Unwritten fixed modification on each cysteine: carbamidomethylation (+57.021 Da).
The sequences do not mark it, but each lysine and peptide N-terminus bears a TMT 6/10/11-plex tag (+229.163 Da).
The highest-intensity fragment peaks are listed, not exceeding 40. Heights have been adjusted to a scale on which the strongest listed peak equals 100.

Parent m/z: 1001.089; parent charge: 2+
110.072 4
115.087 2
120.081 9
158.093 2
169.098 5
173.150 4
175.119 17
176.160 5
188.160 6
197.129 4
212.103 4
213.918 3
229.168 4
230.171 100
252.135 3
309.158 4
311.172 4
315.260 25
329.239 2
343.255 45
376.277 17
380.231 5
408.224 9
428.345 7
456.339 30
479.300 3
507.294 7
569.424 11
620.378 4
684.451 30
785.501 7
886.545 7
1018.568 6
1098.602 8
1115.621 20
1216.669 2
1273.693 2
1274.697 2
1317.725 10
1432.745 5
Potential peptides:
- LLLDTTPPGGVVLSSFR - 0.99
Mods: only the fixed ones
Share of listed intensity explained: 83%
Bond coverage: 8 of 16
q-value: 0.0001
From protein: Ral guanine nucleotide dissociation stimulator-like 2 (Rgl2, Q61193)
Protein positions: 8-24
Protein's organism: Mus musculus
Residues whose order the peaks leave open: P8-F16
Ion assignments: 120.081 (immonium F), 158.093 (y1-17), 175.119 (y1), 212.103 (PGG internal), 230.171 (intact tag), 252.135 (PPG internal), 309.158 (PPGG internal), 311.172 (PGGV internal), 315.260 (a1), 343.255 (b1), 408.224 (PPGGV internal), 428.345 (a2), 456.339 (b2), 507.294 (PPGGVV internal), 569.424 (b3), 684.451 (b4), 785.501 (b5), 886.545 (b6), 1018.568 (y10), 1098.602 (y11-17), 1115.621 (y11), 1216.669 (y12), 1317.725 (y13), 1432.745 (y14)

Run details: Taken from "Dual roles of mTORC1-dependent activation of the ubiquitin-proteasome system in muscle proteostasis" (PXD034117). The sample was taken from Mus musculus. Recorded for this sample: material: skeletal muscle. Protein cleavage by trypsin. Note that the instrument was Q Exactive HF.